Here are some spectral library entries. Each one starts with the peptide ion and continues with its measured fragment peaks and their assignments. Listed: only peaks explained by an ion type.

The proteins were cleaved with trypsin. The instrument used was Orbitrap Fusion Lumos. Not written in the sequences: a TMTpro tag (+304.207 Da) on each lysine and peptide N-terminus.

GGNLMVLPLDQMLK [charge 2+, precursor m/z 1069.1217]
305.213 16 whole tag
326.169 6 PLD internal
362.234 8 b1
419.258 5 b2
451.319 68 y1
454.228 6 PLDQ internal
533.298 30 b3
564.402 34 y2
585.268 7 PLDQM internal
618.389 23 a4
646.382 51 b4
695.441 13 y3
749.425 7 a5
777.423 76 b5
805.485 4 y4-H2O
806.475 8 y4-NH3
823.500 25 y4
848.494 9 a6
876.491 100 b6
938.523 8 y5
989.574 83 b7
1148.663 80 y7
1149.667 84 y7 13C
1261.746 22 y8
1262.746 22 y8 13C
1314.737 6 b10
1315.743 10 b10 13C
Certainty: 99%

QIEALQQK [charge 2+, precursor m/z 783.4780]
305.214 32 whole tag
405.278 21 a1
433.273 100 b1
451.320 72 y1
518.361 14 a2
546.356 62 b2
562.350 13 y2-NH3
579.377 55 y2
647.404 7 a3
675.399 83 b3
689.423 12 y3-H2O
690.413 17 y3-NH3
707.436 59 y3
718.441 11 a4
746.436 76 b4
774.467 29 precursor-H2O++
774.966 33 precursor-NH3++
820.520 46 y4
831.525 14 a5
859.521 77 b5
891.557 45 y5
987.577 64 b6
1020.601 38 y6
1115.635 32 b7
1133.676 40 y7
Certainty: 99%

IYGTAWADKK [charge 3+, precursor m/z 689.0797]
305.214 45 whole tag
390.303 47 a1
418.297 100 b1
442.314 37 y2++
451.318 35 y1
499.828 9 y3++
535.345 15 y4++
553.365 6 a2
581.360 31 b2
628.387 21 y5++
638.382 17 b3
663.905 12 y6++
683.075 8 precursor-H2O+++
714.426 10 y7++
739.428 30 b4
742.936 20 y8++
792.454 9 b5-H2O
807.955 7 b9++
810.466 46 b5
824.469 53 y9++
883.618 20 y2
996.547 16 b6
998.644 17 y3
1067.585 15 b7
1069.684 25 y4
1182.604 41 b8
1255.768 16 y5
1484.864 8 y8
1647.927 8 y9
Certainty: 99%

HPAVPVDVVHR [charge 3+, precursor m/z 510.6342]
141.102 6 PA-CO internal
169.097 11 PA internal
175.119 11 y1
221.640 9 b1++
270.167 23 b2++
295.150 5 y2-NH3
305.214 5 whole tag
305.685 37 b3++
312.155 9 PVD internal
312.178 4 y2
355.219 3 b4++
414.278 18 a1
442.273 100 b1
539.327 3 b2
582.368 2 a3
608.318 2 y5-NH3
610.364 11 b3
625.341 19 y5
681.435 3 a4
709.435 4 b4
724.409 8 y6
804.441 4 y7-NH3
821.461 35 y7
920.530 3 y8
Certainty: 99%